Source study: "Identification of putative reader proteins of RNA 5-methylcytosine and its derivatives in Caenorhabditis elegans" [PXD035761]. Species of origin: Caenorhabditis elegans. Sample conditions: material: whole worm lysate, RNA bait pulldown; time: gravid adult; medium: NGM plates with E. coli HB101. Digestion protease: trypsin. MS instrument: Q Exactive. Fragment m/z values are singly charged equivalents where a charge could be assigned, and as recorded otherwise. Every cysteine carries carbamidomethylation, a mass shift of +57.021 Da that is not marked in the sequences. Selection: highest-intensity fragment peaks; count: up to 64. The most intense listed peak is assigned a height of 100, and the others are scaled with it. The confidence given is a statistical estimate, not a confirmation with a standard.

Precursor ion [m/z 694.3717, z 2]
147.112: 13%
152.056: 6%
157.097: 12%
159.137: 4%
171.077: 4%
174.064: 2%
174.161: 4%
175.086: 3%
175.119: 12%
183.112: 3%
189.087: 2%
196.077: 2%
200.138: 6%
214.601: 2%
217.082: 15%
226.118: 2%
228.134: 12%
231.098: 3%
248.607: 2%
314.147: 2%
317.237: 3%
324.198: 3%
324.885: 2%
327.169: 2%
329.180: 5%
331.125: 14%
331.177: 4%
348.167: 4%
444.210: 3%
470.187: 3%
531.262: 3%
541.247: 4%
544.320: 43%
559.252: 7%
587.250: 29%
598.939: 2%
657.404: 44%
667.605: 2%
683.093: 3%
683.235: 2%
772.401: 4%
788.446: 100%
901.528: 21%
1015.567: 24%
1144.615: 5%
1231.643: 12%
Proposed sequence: GVSENIMLGQLAR (0.99)
Mass error: -0.1 ppm; Intensity explained: 72%; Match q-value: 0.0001; From protein: DNA-directed RNA polymerase II subunit RPB1 (ama-1, P16356); Residues: 1445-1457
Labelled peaks: y1 = 175.119, y5 = 544.320, y6 = 657.404, y7 = 788.446, y8 = 901.528, y9 = 1015.567, y10 = 1144.615, y11 = 1231.643, b2 = 157.097, b3-H2O = 226.118, b5-NH3 = 470.187, int SE-CO = 189.087, int NI-CO = 200.138, int SE = 217.082, int NI = 228.134, int SEN = 331.125, int SENI = 444.210